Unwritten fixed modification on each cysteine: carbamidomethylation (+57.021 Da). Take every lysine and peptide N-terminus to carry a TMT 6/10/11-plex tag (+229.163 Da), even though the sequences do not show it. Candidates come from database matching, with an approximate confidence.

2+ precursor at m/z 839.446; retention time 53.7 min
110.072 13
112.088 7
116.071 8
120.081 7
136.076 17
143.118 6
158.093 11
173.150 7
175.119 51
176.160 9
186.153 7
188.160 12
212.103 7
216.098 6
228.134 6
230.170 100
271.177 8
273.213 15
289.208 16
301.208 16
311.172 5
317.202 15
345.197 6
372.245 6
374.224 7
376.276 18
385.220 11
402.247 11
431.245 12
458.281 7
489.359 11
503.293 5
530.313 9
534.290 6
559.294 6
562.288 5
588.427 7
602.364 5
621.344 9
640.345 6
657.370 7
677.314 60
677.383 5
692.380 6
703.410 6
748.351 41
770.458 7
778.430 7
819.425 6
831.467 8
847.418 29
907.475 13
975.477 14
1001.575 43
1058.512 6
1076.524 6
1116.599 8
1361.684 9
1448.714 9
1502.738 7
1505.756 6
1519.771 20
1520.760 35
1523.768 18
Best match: SGGMDAVQTVTGGLR
ID confidence: 0.99
Other contenders: n/a
Modifications: only the fixed ones; Calculated mass: 1676.8719 Da; Explained intensity: 60%; Backbone bonds with an ion: 12 of 14; Protein: EH domain-containing protein 4 (Ehd4, Q9EQP2); Residues: 15-29; Protein's organism: Mus musculus; Residues whose order the peaks leave open: G12-L14
Annotation: 175.119 -> y1 +R | 402.247 -> y4 +GGL | 503.293 -> y5 +T | 602.364 -> y6 +V | 703.410 -> y7 +T | 831.467 -> y8 +Q | 1001.575 -> y10 +AV | 1116.599 -> y11 +D | 1361.684 -> y14 +GGM | 317.202 -> b1 +S | 374.224 -> b2 +G | 431.245 -> b3 +G | 562.288 -> b4 +M | 677.314 -> b5 +D | 748.351 -> b6 +A | 847.418 -> b7 +V | 975.477 -> b8 +Q | 1076.524 -> b9 +T | 158.093 -> y1-17 | 271.177 -> y2-17 | 385.220 -> y4-17 | 1058.512 -> b9-18 | 289.208 -> a1 | 534.290 -> a4 | 819.425 -> a7 | 216.098 -> int(TGG) | 228.134 -> int(VQ) | 112.088 -> immonium R-17 | 230.170 -> intact tag

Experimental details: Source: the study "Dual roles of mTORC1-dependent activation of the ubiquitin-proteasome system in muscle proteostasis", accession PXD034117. The sample was prepared from Mus musculus. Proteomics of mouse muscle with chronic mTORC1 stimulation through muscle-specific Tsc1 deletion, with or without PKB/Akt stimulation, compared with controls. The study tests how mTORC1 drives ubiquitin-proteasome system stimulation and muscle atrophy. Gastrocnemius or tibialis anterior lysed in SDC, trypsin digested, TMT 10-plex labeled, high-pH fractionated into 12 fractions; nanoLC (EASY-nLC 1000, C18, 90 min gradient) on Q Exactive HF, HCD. Conditions of this sample: material: skeletal muscle. Digestion protease: trypsin. Tandem mass spectra were obtained on Q Exactive HF.